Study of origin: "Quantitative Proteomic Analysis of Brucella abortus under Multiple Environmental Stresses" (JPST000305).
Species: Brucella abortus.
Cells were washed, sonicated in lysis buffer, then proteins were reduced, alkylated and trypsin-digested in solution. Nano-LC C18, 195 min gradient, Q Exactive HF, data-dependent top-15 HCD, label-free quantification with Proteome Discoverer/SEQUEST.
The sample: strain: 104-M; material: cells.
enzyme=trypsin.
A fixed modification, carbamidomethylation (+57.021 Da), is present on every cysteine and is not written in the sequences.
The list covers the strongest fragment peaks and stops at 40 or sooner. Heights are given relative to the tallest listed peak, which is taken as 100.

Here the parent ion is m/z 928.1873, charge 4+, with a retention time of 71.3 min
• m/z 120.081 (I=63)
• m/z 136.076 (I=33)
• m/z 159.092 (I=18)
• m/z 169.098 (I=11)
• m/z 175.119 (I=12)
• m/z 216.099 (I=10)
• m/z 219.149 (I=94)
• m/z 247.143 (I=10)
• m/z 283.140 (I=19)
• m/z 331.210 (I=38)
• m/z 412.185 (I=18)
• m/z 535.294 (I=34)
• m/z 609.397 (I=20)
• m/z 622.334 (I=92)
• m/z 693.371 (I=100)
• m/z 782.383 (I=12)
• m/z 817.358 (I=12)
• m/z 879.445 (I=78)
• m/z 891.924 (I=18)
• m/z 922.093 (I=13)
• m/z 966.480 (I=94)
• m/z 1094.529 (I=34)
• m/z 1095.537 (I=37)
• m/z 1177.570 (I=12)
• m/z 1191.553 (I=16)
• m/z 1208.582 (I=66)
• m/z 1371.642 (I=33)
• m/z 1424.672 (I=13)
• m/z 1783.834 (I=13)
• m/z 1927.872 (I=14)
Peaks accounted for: 120.08: Imm-F | 136.08: Imm-Y | 159.09: Imm-W | 169.10: PA internal | 175.12: y1 | 216.10: QS internal | 219.15: a2 | 247.14: b2 | 283.14: PAN internal | 331.21: y3 | 412.19: PANE internal | 535.29: y5 | 622.33: y6 | 693.37: y7 | 782.38: b15-18^2 | 879.45: y8 | 891.92: y16^2 | 966.48: y9 | 1094.53: y10 | 1095.54: y10 iso1 | 1191.55: y11-17 | 1208.58: y11 | 1371.64: y12 | 1783.83: b17 | 1927.87: b19
Hits:
1) FVGETPWAHLDVAGTAMGSPANEYNQSWASGFGVR | 90%
PTMs: none
Formula: C166H237N45O51S
Calculated mass: 3708.7056 Da
Precursor mass error: +3.9 ppm
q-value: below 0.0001
Protein: Probable cytosol aminopeptidase (pepA, Q57E51)
Taxon: Brucella abortus
Measured neutral mass: 3708.720 Da